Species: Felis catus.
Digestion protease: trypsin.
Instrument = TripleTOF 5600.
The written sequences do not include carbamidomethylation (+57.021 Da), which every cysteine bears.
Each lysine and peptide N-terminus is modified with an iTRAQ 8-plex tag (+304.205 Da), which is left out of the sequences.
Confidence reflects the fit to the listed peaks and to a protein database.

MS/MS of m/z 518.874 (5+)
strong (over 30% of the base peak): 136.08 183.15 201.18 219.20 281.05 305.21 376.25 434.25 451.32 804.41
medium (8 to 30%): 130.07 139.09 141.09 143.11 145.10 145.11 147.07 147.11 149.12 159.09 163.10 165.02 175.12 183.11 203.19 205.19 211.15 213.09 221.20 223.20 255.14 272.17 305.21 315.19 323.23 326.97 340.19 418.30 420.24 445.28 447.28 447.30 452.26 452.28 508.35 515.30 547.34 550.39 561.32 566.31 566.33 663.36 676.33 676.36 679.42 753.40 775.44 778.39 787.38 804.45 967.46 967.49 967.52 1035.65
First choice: AANDAGYFNNEMVPIEVK
Assignment confidence: very strong
Other candidates: none
Modifications: only the fixed ones | Molecular formula: C101[13C]14H180N28[15N]2O35S | Calculated monoisotopic mass: 2589.3358 Da | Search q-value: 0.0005 | Protein: Acetyl-CoA acyltransferase 2 (ACAA2, A0ABI7Y556) | Location: 192-209 | Observed mass: 2589.334 Da | Residues the ladder does not order: A5-G6, F8-V13, P14-I15
Peaks accounted for: 451.32 (y1), 376.25 (b1), 136.08 (immonium Y), 804.41 (b6), 305.21 (intact tag), 676.36 (b4), 447.28 (b2), 550.39 (y2), 340.19 (internal PIE), 561.32 (b3), 967.49 (b7), 787.38 (b6-NH3), 679.42 (y3), 445.28 (y5^2+)